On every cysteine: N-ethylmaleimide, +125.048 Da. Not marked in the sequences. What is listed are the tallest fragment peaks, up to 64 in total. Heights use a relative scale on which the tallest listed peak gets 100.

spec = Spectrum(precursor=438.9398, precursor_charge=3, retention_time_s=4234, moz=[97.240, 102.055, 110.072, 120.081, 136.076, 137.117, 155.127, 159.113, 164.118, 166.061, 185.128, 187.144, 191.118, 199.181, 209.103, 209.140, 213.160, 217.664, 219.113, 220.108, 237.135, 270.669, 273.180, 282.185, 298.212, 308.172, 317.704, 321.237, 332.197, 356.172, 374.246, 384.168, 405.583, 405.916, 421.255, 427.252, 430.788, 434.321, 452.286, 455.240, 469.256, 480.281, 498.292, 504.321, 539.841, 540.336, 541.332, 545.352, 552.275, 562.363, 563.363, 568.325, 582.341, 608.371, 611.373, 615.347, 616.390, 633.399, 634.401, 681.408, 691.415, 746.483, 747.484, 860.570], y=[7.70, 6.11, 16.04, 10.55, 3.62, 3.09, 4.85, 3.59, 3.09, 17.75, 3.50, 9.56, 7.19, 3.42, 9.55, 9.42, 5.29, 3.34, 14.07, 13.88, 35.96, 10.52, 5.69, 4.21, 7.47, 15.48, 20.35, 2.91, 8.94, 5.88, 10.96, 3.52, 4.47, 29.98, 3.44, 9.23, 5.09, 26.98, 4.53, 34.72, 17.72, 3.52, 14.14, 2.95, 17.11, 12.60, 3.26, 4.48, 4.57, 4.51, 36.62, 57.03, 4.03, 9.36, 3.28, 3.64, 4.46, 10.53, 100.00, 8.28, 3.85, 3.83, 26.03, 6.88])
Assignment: VHAFIIAELR(+10)K(+8) (very high)
Modified residues: a heavy SILAC label on R10 and a heavy SILAC label on K11
Formula: C49[13C]12H101N11[15N]6O14
Mass error: +2.8 ppm
Backbone bonds with an ion: 10 of 10
Source protein: AT21416p (Past1, Q8T8W3)
Residues: 309-319
Measured neutral mass: 1313.798 Da
Ion assignments:
634.401 → y5
568.325 → b5
563.363 → y4
237.135 → b2
455.240 → b4
405.916 → y10^3
434.321 → y3
747.484 → y6
317.704 → y5^2
469.256 → HAFI internal
539.841 → y9^2
110.072 → Imm-H
308.172 → b3
219.113 → AF internal
374.246 → y6^2
120.081 → Imm-F
209.103 → HA internal
209.140 → a2
608.371 → y10^2
427.252 → IIAE internal
332.197 → AFI internal
681.408 → b6
298.212 → IIA internal
191.118 → AF-CO internal
860.570 → y7
102.055 → Imm-E
356.172 → HAF internal
273.180 → y4-H2O^2
430.788 → y7^2
155.127 → y1
545.352 → y4-H2O
616.390 → y5-H2O
282.185 → y4^2
480.281 → AELR(+10) internal
185.128 → IA internal
217.664 → y3^2
137.117 → y1-H2O
504.321 → y8^2
321.237 → y2

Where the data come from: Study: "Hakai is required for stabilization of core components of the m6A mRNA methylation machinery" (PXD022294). The biological material was derived from Drosophila melanogaster. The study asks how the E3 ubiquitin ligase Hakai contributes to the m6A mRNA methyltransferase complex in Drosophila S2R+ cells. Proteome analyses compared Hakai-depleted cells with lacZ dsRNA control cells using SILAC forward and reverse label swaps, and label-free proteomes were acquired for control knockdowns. The sample: strain: S2R+; material: cells; silac mix: Hakai knockdown (heavy) vs lacZ control knockdown (light), forward. The protein sample was treated with trypsin for digestion. The mass spectrometer used was Q Exactive Plus, with HCD as the fragmentation method.